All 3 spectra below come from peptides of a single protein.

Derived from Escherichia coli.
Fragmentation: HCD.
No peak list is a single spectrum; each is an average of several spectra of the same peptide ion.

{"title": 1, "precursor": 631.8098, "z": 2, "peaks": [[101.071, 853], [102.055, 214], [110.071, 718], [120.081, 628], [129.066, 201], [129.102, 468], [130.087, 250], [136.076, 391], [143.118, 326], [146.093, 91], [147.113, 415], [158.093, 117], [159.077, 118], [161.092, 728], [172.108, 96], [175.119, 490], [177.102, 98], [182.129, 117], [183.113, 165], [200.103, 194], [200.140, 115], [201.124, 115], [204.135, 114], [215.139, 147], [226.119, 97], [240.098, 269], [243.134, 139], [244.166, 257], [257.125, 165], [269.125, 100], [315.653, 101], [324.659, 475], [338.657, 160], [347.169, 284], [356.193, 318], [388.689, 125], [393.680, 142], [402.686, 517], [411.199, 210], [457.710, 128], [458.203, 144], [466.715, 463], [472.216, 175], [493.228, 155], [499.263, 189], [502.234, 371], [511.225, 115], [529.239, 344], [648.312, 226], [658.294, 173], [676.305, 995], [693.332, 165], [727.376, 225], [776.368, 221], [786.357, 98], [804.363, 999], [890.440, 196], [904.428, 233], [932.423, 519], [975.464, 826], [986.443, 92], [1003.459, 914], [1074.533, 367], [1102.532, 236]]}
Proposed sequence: ERGEGFQQAVAA [secure]
Peak labels: {"161.092": "y2", "472.216": "b4", "529.239": "b5", "676.305": "b6", "338.657": "b6++", "804.363": "b7", "402.686": "b7++", "932.423": "b8", "466.715": "b8++", "1003.459": "b9", "502.234": "b9++", "1102.532": "b10", "269.125": "b2-NH3", "511.225": "b5-H2O", "658.294": "b6-H2O", "786.357": "b7-H2O", "393.680": "b7-H2O++", "457.710": "b8-H2O++", "458.203": "b8-NH3++", "986.443": "b9-NH3", "493.228": "b9-H2O++", "102.055": "a1", "648.312": "a6", "776.368": "a7", "904.428": "a8", "975.464": "a9", "1074.533": "a10", "172.108": "internal QA-CO", "200.103": "internal QA", "257.125": "internal QQ", "101.071": "imm. Q", "120.081": "imm. F"}

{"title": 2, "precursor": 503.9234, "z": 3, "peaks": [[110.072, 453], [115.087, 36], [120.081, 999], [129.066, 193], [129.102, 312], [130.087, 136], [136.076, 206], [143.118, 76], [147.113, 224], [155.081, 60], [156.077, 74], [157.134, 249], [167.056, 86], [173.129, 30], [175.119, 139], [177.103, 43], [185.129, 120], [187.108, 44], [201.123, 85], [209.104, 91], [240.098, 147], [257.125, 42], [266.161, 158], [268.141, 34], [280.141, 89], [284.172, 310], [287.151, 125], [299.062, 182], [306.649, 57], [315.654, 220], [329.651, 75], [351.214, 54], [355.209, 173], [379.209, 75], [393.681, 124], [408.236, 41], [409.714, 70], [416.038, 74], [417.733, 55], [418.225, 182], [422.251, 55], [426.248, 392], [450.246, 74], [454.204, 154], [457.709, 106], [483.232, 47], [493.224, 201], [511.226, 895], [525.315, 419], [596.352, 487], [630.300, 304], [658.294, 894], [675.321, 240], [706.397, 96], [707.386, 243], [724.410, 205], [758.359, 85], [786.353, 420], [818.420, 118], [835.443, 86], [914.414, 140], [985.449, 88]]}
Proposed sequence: E[-18.0106]RGEGFQQAVAAHK [secure]
Peak labels: {"147.113": "y1", "284.172": "y2", "355.209": "y3", "426.248": "y4", "525.315": "y5", "596.352": "y6", "724.410": "y7", "268.141": "b2", "454.204": "b4", "511.226": "b5", "658.294": "b6", "329.651": "b6++", "786.353": "b7", "393.681": "b7++", "914.414": "b8", "457.709": "b8++", "985.449": "b9", "493.224": "b9++", "129.102": "y1-H2O", "130.087": "y1-NH3", "266.161": "y2-H2O", "408.236": "y4-H2O", "707.386": "y7-NH3", "835.443": "y8-NH3", "418.225": "y8-NH3++", "483.232": "a5", "630.300": "a6", "758.359": "a7", "209.104": "internal AH", "257.125": "internal QQ", "280.141": "internal AAH", "379.209": "internal VAAH", "110.072": "imm. H", "120.081": "imm. F"}

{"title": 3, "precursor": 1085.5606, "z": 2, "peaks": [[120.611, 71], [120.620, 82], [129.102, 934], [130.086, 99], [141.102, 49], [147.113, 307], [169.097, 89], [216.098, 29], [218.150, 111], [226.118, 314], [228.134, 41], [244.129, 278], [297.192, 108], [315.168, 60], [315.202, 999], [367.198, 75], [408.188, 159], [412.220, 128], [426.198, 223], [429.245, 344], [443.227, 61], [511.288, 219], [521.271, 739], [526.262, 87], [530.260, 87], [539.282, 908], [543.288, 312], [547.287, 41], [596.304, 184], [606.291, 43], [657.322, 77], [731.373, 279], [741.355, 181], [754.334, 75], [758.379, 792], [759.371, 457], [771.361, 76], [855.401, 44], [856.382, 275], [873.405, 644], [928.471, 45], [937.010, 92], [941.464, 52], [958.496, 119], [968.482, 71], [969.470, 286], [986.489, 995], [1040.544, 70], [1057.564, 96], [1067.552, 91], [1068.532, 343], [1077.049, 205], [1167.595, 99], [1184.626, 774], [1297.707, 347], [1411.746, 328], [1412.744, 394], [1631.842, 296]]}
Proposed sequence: E[-18.0106]ADKLGYNLVVLDSQNNPAK [secure]
Peak labels: {"147.113": "y1", "218.150": "y2", "315.202": "y3", "429.245": "y4", "543.288": "y5", "758.379": "y7", "1411.746": "y13", "1631.842": "y15", "937.010": "y17++", "426.198": "b4", "539.282": "b5", "596.304": "b6", "759.371": "b7", "873.405": "b8", "986.489": "b9", "1184.626": "b11", "1297.707": "b12", "1412.744": "b13", "928.471": "b17++", "129.102": "y1-H2O", "130.086": "y1-NH3", "297.192": "y3-H2O", "412.220": "y4-NH3", "526.262": "y5-NH3", "408.188": "b4-H2O", "521.271": "b5-H2O", "741.355": "b7-H2O", "855.401": "b8-H2O", "856.382": "b8-NH3", "968.482": "b9-H2O", "969.470": "b9-NH3", "1067.552": "b10-H2O", "1068.532": "b10-NH3", "1167.595": "b11-NH3", "511.288": "a5", "731.373": "a7", "958.496": "a9", "1077.049": "p-NH3++", "141.102": "internal PA-CO", "169.097": "internal PA", "216.098": "internal SQ", "228.134": "internal NL", "244.129": "internal DK", "315.168": "internal ADK"}

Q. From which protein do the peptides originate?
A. Ribose import binding protein RbsB (rbsB, P02925).

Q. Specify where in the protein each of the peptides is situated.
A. EADKLGYNLVVLDSQNNPAK (51-70), ERGEGFQQAVAA (165-176), ERGEGFQQAVAAHK (165-178).

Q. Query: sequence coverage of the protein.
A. covered=34; length=296 residues; coverage=11%